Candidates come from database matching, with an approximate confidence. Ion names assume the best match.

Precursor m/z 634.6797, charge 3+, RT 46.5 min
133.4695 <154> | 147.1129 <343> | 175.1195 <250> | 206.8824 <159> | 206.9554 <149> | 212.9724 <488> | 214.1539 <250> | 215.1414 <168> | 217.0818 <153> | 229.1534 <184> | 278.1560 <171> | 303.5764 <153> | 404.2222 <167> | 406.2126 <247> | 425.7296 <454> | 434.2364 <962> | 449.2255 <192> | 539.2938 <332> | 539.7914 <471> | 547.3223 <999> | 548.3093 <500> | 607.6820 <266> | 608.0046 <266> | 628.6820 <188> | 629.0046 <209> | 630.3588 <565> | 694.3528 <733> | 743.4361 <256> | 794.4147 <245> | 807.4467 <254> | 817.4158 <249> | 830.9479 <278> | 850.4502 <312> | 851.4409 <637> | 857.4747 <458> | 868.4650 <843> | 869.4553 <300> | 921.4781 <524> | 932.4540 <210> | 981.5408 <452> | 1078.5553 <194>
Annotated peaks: [(175.1195, "y1 +R"), (434.2364, "y4 +GTT"), (547.3223, "y5 +I"), (694.3528, "y6 +M[Oxidation]"), (807.4467, "y7 +L"), (404.2222, "y7^2"), (921.4781, "y8 +N"), (830.9479, "y16^2"), (868.4650, "b9"), (981.5408, "b10 +I"), (548.3093, "b11^2 +N"), (630.3588, "y6-CH4SO"), (794.4147, "b8-NH3"), (850.4502, "b9-H2O"), (851.4409, "b9-NH3"), (425.7296, "b9-H2O^2"), (1078.5553, "b11-NH3"), (539.2938, "b11-H2O^2"), (539.7914, "b11-NH3^2"), (214.1539, "a2"), (628.6820, "parent-H2O^3"), (629.0046, "parent-NH3^3")]
Best match: QISRPSAAGINLM[Oxidation]IGTTR
Chance of being right: 90%
Modified residues: oxidation on M13
Precursor mass error: +1.0 ppm
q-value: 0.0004
Stretches of unproven order: Q1-I2, S3-G9, G15-T17

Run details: Biological source: Bos taurus. Experimental condition: strain: German Holstein; material: kidney cortex and medulla; medium: total mixed ration, 15% crude protein. The protein sample was treated with trypsin for digestion. The data come from Q Exactive HF.